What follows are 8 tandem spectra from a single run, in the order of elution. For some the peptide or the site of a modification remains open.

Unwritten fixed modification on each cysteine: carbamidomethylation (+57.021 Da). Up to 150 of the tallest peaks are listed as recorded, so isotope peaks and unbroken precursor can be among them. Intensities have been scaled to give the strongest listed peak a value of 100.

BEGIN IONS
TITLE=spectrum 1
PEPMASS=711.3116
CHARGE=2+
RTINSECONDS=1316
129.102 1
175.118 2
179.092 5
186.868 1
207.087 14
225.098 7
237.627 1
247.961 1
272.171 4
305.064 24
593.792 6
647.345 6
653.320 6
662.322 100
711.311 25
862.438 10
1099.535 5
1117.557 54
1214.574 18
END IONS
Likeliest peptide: HS(ph)PSASQSGSQLR
Reliability: strong
Peak identities:
175.118: y1
647.345: y6
862.438: y8
1117.557: y11
305.064: b2
593.792: y12-H3PO4(2+)
207.087: b2-H3PO4
662.322: precursor-H3PO4(2+)
711.311: precursor(2+)

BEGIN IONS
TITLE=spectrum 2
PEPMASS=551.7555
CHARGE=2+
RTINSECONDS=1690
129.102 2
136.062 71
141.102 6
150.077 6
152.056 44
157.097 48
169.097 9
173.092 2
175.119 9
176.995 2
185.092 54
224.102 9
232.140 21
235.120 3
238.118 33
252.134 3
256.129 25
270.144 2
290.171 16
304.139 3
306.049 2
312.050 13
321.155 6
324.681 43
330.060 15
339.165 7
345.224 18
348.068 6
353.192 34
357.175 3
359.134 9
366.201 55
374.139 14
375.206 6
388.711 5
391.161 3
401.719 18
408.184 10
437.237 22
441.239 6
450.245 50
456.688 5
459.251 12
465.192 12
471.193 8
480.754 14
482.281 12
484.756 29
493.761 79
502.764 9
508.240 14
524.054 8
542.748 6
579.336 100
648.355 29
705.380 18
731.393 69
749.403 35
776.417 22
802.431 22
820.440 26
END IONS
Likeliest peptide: SPATS(ph)PHLGR
Reliability: very strong
Peak identities:
175.119: y1
232.140: y2
345.224: y3
482.281: y4
579.336: y5
290.171: y5(2+)
508.240: y9(2+)
185.092: b2
256.129: b3
357.175: b4
648.355: y6-H3PO4
324.681: y6-H3PO4(2+)
749.403: y7-H3PO4
375.206: y7-H3PO4(2+)
820.440: y8-H3PO4
459.251: y9-H3PO4(2+)
238.118: b3-H2O
339.165: b4-H2O
157.097: a2
502.764: precursor-H3PO4(2+)
542.748: precursor-H2O(2+)
141.102: internal PA-CO
169.097: internal PA
173.092: internal AT
235.120: internal PH
252.134: internal PAT-H2O
270.144: internal PAT

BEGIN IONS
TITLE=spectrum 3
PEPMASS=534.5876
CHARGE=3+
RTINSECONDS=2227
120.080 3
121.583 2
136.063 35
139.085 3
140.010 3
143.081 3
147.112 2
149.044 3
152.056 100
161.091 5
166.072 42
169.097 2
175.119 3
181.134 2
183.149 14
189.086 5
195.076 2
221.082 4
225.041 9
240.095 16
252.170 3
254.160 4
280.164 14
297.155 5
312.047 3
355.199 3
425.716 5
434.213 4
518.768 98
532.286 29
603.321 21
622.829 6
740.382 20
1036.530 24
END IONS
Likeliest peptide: TSS(ph)PIPAQHAPRPY
Reliability: strong
Peak identities:
532.286: y4
603.321: y5
740.382: y6
1036.530: y9
518.768: y9(2+)
189.086: b2
161.091: a2
169.097: internal PA
254.160: internal PR
297.155: internal PAQ
434.213: internal PAQH

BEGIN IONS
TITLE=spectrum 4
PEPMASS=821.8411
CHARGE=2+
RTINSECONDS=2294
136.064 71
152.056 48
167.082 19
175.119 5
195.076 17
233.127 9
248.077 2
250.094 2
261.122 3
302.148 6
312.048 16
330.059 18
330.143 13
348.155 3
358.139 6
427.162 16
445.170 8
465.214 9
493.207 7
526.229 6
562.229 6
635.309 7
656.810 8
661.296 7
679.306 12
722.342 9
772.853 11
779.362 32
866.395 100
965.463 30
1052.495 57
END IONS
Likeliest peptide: YS(ph)PYSVSGSGSTAGSR
Reliability: very strong
Peak identities:
175.119: y1
635.309: y7
722.342: y8
779.362: y9
866.395: y10
965.463: y11
1052.495: y12
656.810: y14(2+)
302.148: y3-NH3
330.143: b3-H3PO4
493.207: b4-H3PO4
679.306: b6-H3PO4
772.853: precursor-H3PO4(2+)
233.127: internal PY-CO
261.122: internal PY
348.155: internal PYS

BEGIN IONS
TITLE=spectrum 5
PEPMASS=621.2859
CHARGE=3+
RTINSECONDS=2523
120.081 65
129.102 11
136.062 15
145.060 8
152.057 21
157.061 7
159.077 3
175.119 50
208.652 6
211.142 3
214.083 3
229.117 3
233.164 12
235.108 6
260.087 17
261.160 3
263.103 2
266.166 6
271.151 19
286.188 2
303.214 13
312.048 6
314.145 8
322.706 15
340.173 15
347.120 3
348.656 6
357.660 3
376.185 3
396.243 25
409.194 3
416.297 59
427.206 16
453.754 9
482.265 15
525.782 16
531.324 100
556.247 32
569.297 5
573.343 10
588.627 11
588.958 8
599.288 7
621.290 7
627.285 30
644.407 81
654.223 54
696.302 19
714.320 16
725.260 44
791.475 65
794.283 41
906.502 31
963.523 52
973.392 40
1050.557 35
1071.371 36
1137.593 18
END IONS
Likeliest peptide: LWNT(ph)ESSGVHGSTLHR via the M+1 peak
Reliability: weak
Peak identities:
175.119: y1
906.502: y8
453.754: y8(2+)
963.523: y9
482.265: y9(2+)
1050.557: y10
525.782: y10(2+)
1137.593: y11
569.297: y11(2+)
794.283: b6-NH3

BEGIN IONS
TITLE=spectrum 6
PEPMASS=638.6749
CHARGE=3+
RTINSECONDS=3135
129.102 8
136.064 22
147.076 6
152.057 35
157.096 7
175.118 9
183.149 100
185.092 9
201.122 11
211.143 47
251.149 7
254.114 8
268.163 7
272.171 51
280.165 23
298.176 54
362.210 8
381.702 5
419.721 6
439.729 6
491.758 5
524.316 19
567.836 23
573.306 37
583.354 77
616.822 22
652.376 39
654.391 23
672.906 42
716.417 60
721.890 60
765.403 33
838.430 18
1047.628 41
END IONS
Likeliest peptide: SSPLSPLSPGIKS(ph)PTIPR
Reliability: very strong
Peak identities:
175.118: y1
272.171: y2
583.354: y5
439.729: y7(2+)
573.306: y10(2+)
616.822: y11(2+)
721.890: y13(2+)
765.403: y14(2+)
652.376: y6-H3PO4
1047.628: y10-H3PO4
524.316: y10-H3PO4(2+)
567.836: y11-H3PO4(2+)
672.906: y13-H3PO4(2+)
716.417: y14-H3PO4(2+)
254.114: b3-H2O
147.076: a2
157.096: internal SP-CO
183.149: internal PL-CO
185.092: internal SP
201.122: internal LS
211.143: internal PL
268.163: internal PGI
280.165: internal SPL-H2O
298.176: internal SPL

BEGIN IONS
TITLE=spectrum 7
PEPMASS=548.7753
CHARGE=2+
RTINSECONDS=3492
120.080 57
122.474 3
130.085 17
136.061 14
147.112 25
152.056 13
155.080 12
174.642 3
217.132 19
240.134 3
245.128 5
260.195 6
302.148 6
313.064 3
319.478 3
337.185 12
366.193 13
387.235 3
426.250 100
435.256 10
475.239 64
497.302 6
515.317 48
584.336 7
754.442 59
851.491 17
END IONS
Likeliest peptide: FPGLS(ph)PSALK
Reliability: very strong
Peak identities:
147.112: y1
260.195: y2
515.317: y5
475.239: y9(2+)
245.128: b2
302.148: b3
130.085: y1-NH3
497.302: y5-H2O
584.336: y6-H3PO4
754.442: y8-H3PO4
851.491: y9-H3PO4
426.250: y9-H3PO4(2+)
217.132: a2
155.080: internal PG
120.080: F immonium

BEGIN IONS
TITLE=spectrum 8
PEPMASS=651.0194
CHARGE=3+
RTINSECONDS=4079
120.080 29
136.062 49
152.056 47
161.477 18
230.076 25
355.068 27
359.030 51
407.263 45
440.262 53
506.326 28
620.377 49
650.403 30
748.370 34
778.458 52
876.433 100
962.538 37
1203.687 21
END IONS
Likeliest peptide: RLST(ph)PIAGLDNINVFLK
Reliability: weak
Runners-up: RLS(ph)TPIAGLDNINVFLK [very weak]
The doubt is over which residue is modified.
Peak identities (best match):
407.263: y3
506.326: y4
620.377: y5
962.538: y8
1203.687: y11
748.370: b6
876.433: b8
440.262: b4-H3PO4
778.458: b8-H3PO4
230.076: internal DN
120.080: F immonium

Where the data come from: The sample originates from Homo sapiens. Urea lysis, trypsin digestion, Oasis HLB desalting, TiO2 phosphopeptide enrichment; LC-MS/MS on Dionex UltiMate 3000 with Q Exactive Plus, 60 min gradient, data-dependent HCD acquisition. Sample conditions: material: cancer cell line. Digestion was done with trypsin. Acquisition instrument: Q Exactive Plus.